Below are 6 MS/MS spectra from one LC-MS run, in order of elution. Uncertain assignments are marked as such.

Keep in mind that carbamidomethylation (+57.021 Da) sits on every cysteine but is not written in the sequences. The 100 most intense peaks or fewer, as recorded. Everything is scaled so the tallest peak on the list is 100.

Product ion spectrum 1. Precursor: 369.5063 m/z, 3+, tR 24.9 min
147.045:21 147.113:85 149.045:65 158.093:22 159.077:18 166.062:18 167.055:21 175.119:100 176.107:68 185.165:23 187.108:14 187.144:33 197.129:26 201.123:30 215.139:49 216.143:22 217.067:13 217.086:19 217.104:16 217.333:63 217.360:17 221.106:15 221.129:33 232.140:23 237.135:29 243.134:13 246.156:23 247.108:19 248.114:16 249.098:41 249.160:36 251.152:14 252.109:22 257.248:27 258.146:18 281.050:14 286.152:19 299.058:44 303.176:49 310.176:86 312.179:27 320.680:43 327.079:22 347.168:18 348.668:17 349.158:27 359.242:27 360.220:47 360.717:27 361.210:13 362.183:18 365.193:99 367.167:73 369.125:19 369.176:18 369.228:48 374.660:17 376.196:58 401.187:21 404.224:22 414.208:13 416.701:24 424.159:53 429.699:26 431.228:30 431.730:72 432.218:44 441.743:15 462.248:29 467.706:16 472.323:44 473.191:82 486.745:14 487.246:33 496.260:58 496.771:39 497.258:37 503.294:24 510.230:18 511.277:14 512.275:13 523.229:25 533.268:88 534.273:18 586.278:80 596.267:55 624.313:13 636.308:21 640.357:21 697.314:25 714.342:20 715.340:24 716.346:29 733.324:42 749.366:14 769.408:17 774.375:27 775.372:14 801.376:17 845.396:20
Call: no confident match

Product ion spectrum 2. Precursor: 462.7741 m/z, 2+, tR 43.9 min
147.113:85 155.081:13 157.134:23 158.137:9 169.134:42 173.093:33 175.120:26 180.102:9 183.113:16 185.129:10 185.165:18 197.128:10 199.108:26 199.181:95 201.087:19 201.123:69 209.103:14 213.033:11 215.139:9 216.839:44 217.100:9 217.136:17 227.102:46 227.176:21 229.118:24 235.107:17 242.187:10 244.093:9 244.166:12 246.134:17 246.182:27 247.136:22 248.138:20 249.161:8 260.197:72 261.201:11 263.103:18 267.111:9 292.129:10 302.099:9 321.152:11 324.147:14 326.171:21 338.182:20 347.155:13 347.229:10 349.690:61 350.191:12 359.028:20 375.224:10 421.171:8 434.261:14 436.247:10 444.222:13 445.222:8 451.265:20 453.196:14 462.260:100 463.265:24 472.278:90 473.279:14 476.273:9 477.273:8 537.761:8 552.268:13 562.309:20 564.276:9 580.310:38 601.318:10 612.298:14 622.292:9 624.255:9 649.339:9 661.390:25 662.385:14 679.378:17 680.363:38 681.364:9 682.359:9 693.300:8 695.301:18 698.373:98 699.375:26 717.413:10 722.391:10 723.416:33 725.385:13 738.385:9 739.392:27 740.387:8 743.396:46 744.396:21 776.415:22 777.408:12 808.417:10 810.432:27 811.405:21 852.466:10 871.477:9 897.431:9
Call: LIPEPEVK (99%)
Monoisotopic mass: 923.5328 Da | Mass error: +0.9 ppm | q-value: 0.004 | Protein: peptidylprolyl isomerase (FKBP14, A0A3Q1LWI1) | Residues the ladder does not order: none
Ions assigned:
  147.113 y1
  199.181 a2
  227.176 b2
  246.182 y2
  326.171 int(PEV)
  349.690 y6++
  350.191 y6++ isotope
  375.224 y3
  453.196 int(PEPE)
  472.278 y4
  473.279 y4 isotope
  552.268 int(PEPEV)
  601.318 y5
  680.363 y6-H2O
  681.364 y6-H2O isotope
  698.373 y6
  699.375 y6 isotope

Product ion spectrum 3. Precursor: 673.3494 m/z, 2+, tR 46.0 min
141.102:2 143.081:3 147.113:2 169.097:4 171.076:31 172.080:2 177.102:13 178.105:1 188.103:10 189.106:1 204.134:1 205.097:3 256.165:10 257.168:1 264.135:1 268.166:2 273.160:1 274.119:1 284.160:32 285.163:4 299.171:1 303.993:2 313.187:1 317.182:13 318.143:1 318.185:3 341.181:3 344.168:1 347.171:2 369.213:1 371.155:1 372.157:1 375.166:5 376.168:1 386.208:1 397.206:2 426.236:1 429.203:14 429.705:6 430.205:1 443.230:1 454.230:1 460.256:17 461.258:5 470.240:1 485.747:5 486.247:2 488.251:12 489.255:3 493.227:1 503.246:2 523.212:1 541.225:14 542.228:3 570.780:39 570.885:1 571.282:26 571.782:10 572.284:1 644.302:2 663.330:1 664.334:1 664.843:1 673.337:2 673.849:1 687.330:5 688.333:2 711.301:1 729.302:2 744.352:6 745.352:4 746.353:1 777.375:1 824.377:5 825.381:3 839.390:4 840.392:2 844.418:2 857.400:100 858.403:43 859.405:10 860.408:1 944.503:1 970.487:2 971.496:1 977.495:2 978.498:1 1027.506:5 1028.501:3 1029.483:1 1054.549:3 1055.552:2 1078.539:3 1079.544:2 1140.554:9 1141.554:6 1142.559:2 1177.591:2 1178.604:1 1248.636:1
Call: PAVTSLNGLSDGSK (65%) / anything else (35%)
Ions assigned:
  141.102 a2
  147.113 y1
  169.097 b2
  268.166 b3
  369.213 b4
  493.227 y5
  663.330 y7
  777.375 y8
  977.495 y10
  978.498 y10 isotope
  1078.539 y11
  1079.544 y11 isotope
  1248.636 y13

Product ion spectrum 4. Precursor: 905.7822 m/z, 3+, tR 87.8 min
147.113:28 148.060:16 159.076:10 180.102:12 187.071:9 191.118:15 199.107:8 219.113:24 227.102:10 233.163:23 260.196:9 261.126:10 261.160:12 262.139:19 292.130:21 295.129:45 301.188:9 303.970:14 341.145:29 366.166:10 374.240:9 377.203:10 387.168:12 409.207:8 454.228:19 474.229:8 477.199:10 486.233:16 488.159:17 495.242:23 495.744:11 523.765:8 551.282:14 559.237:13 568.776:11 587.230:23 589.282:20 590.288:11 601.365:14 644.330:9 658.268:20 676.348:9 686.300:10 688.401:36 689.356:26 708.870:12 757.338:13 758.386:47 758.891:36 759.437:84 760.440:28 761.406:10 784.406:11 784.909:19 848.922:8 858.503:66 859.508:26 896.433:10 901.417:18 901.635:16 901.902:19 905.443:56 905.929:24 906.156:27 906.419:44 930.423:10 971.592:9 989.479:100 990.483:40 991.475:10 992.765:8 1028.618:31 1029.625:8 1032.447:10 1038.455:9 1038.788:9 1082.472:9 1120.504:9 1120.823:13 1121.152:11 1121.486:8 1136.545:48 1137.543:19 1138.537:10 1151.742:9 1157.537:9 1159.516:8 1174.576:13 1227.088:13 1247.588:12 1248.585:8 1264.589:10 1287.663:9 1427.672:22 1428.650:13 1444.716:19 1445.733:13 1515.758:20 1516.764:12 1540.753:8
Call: LM(ox)SELVSNGVQIYQFPTDDETIAK with an M+1 precursor (98%)
Monoisotopic mass: 2713.3157 Da | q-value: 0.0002 | Protein: Septin-10 (SEPTIN10, Q2KJB1) | Residues the ladder does not order: L1-M2, S3-E4, L5-V6, S7-Q11, P16-D18, D19-A23
Ions assigned:
  147.113 y1
  261.126 b2
  477.199 b4
  486.233 y9-H2O++
  495.242 y9++
  495.744 y9++ isotope
  568.776 y10++
  676.348 y6
  689.356 b6
  758.386 b7-H2O
  905.443 p+++
  930.423 b9-NH3
  989.479 y9
  990.483 y9 isotope
  1136.545 y10
  1137.543 y10 isotope
  1138.537 y10 2nd isotope
  1157.537 b11-NH3
  1174.576 b11
  1247.588 y11-NH3
  1248.585 y11-NH3 isotope
  1264.589 y11
  1287.663 b12
  1427.672 y12
  1540.753 y13

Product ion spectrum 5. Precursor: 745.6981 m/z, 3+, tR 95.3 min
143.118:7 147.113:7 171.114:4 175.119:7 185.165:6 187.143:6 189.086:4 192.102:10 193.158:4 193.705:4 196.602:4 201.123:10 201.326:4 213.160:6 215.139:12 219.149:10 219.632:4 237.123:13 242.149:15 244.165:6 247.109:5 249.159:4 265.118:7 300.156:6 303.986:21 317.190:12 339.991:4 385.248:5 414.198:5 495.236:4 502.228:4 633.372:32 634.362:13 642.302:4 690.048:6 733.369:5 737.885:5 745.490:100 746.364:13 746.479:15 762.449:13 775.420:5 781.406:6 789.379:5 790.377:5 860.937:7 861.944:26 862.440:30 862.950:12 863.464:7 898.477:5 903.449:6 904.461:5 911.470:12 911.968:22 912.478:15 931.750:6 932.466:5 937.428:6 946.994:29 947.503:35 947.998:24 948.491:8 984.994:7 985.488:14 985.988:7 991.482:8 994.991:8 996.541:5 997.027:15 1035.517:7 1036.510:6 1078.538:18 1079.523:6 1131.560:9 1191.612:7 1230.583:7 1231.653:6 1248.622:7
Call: YTFTMDGVKEEDLAPFTLR with an M+2 precursor (85%) / anything else (15%)
Monoisotopic mass: 2232.0773 Da | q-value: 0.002 | Protein: E3 ubiquitin-protein ligase RNF213 (LOC509283, A0A3Q1LV49) | Residues the ladder does not order: M5-A14, P15-L18
Ions assigned:
  175.119 y1
  237.123 a2
  247.109 b2-H2O
  265.118 b2
  317.190 y5++
  633.372 y5
  860.937 y15++
  911.470 y16++
  911.968 y16++ isotope
  984.994 y17++
  985.488 y17++ isotope
  985.988 y17++ 2nd isotope
  1035.517 y18++

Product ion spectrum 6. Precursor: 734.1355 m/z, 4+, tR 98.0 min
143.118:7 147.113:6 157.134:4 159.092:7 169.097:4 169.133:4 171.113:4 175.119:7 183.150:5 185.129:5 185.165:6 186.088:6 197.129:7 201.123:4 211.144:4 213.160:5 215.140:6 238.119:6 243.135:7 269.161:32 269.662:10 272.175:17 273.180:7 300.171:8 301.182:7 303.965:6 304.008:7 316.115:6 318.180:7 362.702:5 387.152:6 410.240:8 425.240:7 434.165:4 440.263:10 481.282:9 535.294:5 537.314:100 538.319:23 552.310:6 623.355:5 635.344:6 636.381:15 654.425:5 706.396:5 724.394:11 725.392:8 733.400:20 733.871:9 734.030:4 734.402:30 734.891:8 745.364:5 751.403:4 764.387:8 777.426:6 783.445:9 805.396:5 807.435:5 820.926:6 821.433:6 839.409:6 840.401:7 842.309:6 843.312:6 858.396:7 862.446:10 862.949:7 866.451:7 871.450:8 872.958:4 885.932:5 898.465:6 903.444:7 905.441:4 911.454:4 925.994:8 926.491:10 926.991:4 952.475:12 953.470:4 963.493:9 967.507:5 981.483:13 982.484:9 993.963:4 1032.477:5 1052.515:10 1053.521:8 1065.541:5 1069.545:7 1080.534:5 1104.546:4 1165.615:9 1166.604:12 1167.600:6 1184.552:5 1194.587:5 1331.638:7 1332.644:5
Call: AAPVAAAATAATPASAPLVDFGNDFVPPAPR (99%)
Monoisotopic mass: 2932.5083 Da | Mass error: +1.6 ppm | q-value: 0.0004 | Protein: Reticulon (RTN4, F1N405) | Residues the ladder does not order: A1-A5, A10-T12, P13-A16, P17-V19, D20-F21, G22-N23, P28-A29
Ions assigned:
  143.118 int(VA-CO)
  169.097 int(AP)
  169.133 int(PV-CO)
  171.113 int(VA)
  175.119 y1
  183.150 int(PL-CO)
  185.165 int(LV-CO)
  197.129 int(PV)
  211.144 int(PL)
  213.160 int(LV)
  269.161 y5++
  269.662 y5++ isotope
  272.175 y2
  273.180 y2 isotope
  410.240 b5
  425.240 int(PLVD)
  434.165 int(DFGN)
  440.263 y4
  481.282 b6
  537.314 y5
  538.319 y5 isotope
  552.310 b7
  623.355 b8
  636.381 y6
  706.396 b9-H2O
  724.394 b9
  725.392 b9 isotope
  777.426 b10-H2O
  783.445 y7
  820.926 y15++
  821.433 y15++ isotope
  898.465 y8
  926.491 y18-H2O++
  926.991 y18-H2O++ isotope
  967.507 b12
  1052.515 y10-NH3
  1053.521 y10-NH3 isotope
  1069.545 y10
  1331.638 y12
  1332.644 y12 isotope

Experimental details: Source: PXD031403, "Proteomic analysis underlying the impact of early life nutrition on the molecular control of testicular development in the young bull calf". The analysed material came from Bos taurus. Conditions of this sample: material: testes parenchyma. Peptides were produced with trypsin as the protease. Instrument: Q Exactive (fragmentation by HCD).